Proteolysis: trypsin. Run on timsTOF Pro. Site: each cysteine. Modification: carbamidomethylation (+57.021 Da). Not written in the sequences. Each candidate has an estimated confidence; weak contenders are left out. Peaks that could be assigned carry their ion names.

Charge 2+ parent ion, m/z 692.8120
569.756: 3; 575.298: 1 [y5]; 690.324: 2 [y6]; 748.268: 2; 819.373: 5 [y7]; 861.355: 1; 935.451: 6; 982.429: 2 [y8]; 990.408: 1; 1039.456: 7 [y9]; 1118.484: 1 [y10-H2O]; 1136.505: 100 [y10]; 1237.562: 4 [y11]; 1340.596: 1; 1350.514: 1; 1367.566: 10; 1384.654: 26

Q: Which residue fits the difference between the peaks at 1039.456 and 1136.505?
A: The separation is 97.049, consistent with proline (P) at residue mass 97.053.

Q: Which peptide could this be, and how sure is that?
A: FTPGYEDADIEK [very strong, 99%]

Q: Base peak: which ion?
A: Peak at m/z 1136.505, assigned y10: the last 10 residues (PGYEDADIEK), charge 1+.

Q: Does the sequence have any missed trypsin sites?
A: Count: 0.

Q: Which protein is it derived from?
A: PH domain-containing protein (PDIGIT_LOCUS9744, A0A9W4UIK5), residues 1223 to 1234.